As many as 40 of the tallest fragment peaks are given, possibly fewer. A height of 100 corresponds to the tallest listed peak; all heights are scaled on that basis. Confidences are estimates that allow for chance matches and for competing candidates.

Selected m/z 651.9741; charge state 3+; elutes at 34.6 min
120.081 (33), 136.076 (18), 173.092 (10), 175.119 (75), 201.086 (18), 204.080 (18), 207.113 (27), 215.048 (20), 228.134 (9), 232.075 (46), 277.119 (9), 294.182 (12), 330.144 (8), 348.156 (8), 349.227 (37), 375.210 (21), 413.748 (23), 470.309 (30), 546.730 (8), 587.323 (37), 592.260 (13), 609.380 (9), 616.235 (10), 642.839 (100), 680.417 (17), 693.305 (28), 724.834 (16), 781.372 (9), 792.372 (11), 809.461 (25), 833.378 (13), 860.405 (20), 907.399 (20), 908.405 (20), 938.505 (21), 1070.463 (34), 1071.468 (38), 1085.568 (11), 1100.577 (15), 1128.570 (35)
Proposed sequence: SFGTITEC[Carbamidomethyl]PNQVSSDRR
Match probability: 0.90
Also possible: n/a
Mods: carbamidomethylation on C8 | Formula: C79H128N26O30S | Precursor mass error: -0.3 ppm | Bonds covered: 4 of 16 | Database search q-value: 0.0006 | Source protein: Ig-like domain-containing protein (LOC127359606, A0A8P4FVP1) | Location: 188-204 | Taxon: Dicentrarchus labrax | Neutral mass: 1952.900 Da | Order not shown by the fragments: S1-F2, G3-T4, T6-R16
Fragment matches: 120.08: imm(F) | 175.12: y1 | 207.11: a2 | 724.83: y12++ | 781.37: y13++ | 860.41: y15++
Probably co-isolated: AC[Carbamidomethyl]YDVTGC[Carbamidomethyl]PMK, 2+, precursor 651.27. Ions: 232.08: b2 | 592.26: y5 | 693.31: y6 | 792.37: y7 | 907.40: y8 | 1070.46: y9

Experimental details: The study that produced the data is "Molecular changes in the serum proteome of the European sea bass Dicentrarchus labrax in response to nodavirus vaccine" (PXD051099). Sampled organism(s): Dicentrarchus labrax. Recorded for this sample: material: blood serum. The proteins were cleaved with trypsin. The instrument in this experiment was Orbitrap Exploris 480.